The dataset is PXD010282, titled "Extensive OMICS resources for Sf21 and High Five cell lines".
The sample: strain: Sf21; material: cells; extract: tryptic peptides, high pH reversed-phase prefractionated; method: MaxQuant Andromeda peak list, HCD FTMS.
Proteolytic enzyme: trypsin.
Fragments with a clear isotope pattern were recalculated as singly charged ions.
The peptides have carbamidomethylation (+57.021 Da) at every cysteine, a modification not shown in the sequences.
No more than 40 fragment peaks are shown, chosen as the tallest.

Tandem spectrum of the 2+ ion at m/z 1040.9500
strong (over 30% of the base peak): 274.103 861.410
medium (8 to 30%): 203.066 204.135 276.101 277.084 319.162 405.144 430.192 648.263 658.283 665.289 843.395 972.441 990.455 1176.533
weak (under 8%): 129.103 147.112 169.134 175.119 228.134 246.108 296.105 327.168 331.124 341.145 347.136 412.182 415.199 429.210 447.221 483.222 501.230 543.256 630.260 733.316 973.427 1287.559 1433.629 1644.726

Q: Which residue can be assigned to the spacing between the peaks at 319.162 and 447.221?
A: The match is glutamine (Q): gap 128.059, residue mass 128.059.

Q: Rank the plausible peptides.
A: SDAVGAM[Oxidation]EQWEPVW[Dioxidation]QDGK, probable

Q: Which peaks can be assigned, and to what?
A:
y1 +K 147.11
y2 +G 204.14
y3 +D 319.16
y4 +Q 447.22
y5 +W[Dioxidation] 665.29
y7 +PV 861.41
y8 +E 990.46
y9 +W 1176.53
y11 +EQ 1433.63
b2 +SD 203.07
b3 +A 274.10
b5 +VG 430.19
b6 +A 501.23
b7 +M[Oxidation] 648.26
y1-H2O 129.10
y4-H2O 429.21
y7-H2O 843.40
y8-H2O 972.44
y8-NH3 973.43
y10-NH3 1287.56
y14-CH4SO 1644.73
b5-H2O 412.18
b6-H2O 483.22
b7-H2O 630.26
a3 246.11
internal AVG 228.13
internal GAM[Oxidation] 276.10
internal M[Oxidation]E 277.08
internal W[Dioxidation]Q 347.14
internal M[Oxidation]EQ 405.14
internal PVW[Dioxidation] 415.20
internal PVW[Dioxidation]Q 543.26
internal PVW[Dioxidation]QD 658.28

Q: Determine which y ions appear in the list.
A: y1, y2, y3, y4, y5, y7, y8, y9 and y11.

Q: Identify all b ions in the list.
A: b2, b3, b5, b6 and b7.